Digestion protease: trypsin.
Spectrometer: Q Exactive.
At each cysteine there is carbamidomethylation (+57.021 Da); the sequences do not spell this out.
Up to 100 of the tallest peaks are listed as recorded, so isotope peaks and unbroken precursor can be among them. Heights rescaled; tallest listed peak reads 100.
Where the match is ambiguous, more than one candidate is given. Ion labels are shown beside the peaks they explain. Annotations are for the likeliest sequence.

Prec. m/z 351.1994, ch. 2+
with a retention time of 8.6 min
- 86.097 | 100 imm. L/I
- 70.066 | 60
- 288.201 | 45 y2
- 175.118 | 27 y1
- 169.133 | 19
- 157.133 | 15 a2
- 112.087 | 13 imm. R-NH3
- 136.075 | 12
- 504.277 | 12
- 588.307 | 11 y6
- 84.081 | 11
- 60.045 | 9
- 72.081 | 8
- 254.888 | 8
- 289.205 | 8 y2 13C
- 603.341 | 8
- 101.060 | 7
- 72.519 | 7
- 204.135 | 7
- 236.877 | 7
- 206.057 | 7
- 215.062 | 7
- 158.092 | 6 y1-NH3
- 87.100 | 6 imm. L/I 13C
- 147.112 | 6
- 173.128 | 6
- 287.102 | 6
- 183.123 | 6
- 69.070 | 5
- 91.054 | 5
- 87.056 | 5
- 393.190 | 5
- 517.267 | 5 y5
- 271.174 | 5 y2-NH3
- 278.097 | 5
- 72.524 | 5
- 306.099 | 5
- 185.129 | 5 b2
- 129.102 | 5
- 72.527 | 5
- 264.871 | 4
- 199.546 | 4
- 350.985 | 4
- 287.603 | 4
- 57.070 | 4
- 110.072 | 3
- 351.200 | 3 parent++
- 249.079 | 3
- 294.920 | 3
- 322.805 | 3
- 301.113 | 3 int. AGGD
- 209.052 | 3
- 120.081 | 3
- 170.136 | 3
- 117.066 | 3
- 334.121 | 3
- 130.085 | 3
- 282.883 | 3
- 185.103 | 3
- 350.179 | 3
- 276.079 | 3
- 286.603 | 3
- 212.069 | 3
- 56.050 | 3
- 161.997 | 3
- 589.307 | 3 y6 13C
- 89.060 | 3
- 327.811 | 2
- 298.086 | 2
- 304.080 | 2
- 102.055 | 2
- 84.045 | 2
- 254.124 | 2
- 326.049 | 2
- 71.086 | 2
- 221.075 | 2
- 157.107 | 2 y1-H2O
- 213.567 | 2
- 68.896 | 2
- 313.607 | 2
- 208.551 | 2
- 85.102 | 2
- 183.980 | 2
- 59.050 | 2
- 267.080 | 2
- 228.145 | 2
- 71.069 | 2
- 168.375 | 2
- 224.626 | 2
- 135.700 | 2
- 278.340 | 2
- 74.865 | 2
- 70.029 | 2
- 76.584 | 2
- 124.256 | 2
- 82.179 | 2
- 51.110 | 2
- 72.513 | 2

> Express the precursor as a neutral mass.
In daltons, 700.384, from (m/z − 1.00728) × 2.

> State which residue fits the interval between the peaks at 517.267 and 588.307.
Gap 71.040: alanine (A), residue mass 71.037.

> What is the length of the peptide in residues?
The peptide has 7 residues.

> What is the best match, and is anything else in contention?
LAGGDLR, 0.95

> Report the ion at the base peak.
The identity of the m/z 86.097 peak is imm. L/I: the immonium ion of leucine or isoleucine.

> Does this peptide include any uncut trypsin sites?
No site was missed.

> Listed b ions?
b2.